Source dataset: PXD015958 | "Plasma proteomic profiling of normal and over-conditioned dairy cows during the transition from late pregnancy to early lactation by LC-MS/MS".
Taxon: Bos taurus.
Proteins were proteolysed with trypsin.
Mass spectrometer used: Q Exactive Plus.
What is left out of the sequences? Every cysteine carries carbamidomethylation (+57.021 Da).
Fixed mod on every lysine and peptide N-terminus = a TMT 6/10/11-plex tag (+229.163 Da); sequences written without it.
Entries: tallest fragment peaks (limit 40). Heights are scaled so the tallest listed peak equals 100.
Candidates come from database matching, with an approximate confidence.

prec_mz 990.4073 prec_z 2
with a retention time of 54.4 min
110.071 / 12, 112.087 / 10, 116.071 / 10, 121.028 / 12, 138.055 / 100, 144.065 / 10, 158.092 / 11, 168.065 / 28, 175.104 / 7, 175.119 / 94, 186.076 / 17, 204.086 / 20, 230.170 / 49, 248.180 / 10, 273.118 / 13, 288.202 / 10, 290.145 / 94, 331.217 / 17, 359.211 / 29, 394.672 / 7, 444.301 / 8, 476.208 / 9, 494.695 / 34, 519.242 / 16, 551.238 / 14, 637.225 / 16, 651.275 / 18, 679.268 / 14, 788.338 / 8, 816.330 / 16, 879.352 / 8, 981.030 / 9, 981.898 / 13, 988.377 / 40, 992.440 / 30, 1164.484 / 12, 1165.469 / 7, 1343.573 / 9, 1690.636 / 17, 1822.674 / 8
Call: unidentified
Precursor neutral mass: 1978.800 Da